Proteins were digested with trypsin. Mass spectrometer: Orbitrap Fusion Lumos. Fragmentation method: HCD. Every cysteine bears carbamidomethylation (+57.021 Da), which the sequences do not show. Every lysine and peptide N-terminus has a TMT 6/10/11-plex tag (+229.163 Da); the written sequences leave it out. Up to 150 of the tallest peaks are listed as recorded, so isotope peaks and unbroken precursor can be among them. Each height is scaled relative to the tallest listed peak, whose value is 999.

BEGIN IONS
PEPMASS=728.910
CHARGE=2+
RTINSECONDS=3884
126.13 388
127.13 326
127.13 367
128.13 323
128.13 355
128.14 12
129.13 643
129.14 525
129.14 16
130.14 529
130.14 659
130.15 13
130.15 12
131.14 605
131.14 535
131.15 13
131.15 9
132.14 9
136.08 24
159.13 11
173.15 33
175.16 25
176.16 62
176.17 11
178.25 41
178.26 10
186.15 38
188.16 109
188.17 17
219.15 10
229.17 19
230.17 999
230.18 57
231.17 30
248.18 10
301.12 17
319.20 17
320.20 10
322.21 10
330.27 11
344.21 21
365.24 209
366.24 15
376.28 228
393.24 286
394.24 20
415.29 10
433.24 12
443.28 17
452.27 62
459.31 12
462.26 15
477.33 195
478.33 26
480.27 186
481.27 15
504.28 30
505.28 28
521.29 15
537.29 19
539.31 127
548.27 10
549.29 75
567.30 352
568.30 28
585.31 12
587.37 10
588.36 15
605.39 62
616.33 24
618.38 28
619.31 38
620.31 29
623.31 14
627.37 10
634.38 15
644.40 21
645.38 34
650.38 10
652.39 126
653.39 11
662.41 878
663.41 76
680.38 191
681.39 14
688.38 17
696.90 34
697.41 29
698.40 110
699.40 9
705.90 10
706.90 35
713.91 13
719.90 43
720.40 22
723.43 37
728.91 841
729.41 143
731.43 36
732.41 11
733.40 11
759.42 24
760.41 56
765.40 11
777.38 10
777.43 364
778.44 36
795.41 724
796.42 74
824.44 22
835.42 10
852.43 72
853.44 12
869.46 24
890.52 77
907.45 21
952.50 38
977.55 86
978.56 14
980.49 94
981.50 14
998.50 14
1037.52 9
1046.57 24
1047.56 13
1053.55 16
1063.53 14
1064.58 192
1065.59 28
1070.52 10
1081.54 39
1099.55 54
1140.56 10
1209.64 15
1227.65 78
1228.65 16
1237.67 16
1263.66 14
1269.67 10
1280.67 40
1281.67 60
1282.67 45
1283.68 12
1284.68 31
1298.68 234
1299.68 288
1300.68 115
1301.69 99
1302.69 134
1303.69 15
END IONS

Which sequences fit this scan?
YSSLN[Deamidated]GQTK, 99%

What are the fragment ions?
{"376.28": "y1", "477.33": "y2", "605.39": "y3", "662.41": "y4", "777.43": "y5", "890.52": "y6", "977.55": "y7", "1064.58": "y8", "393.24": "b1", "480.27": "b2", "567.30": "b3", "680.38": "b4", "795.41": "b5", "852.43": "b6", "980.49": "b7", "1081.54": "b8", "459.31": "y2-H2O", "587.37": "y3-H2O", "588.36": "y3-NH3", "644.40": "y4-H2O", "645.38": "y4-NH3", "759.42": "y5-H2O", "760.41": "y5-NH3", "1046.57": "y8-H2O", "462.26": "b2-H2O", "549.29": "b3-H2O", "1063.53": "b8-H2O", "365.24": "a1", "452.27": "a2", "539.31": "a3", "652.39": "a4", "824.44": "a6", "952.50": "a7", "1053.55": "a8", "719.90": "parent-H2O(2+)", "728.91": "parent(2+)", "301.12": "int N[Deamidated]GQ", "136.08": "Y immonium", "230.17": "whole tag", "126.13": "reporter ion", "127.13": "reporter ion", "127.13": "reporter ion", "128.13": "reporter ion", "128.13": "reporter ion", "128.14": "reporter ion", "129.13": "reporter ion", "129.14": "reporter ion", "129.14": "reporter ion", "130.14": "reporter ion", "130.14": "reporter ion", "130.15": "reporter ion", "130.15": "reporter ion", "131.14": "reporter ion", "131.14": "reporter ion", "131.15": "reporter ion", "131.15": "reporter ion", "231.17": "whole tag M+1", "366.24": "a1 M+1", "394.24": "b1 M+1", "478.33": "y2 M+1", "481.27": "b2 M+1", "568.30": "b3 M+1", "653.39": "a4 M+1", "663.41": "y4 M+1", "681.39": "b4 M+1", "720.40": "parent-H2O(2+) M+1", "729.41": "parent(2+) M+1", "778.44": "y5 M+1", "796.42": "b5 M+1", "853.44": "b6 M+1", "978.56": "y7 M+1", "981.50": "b7 M+1", "1065.59": "y8 M+1"}

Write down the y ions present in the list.
y1, y2, y3, y4, y5, y6, y7 and y8.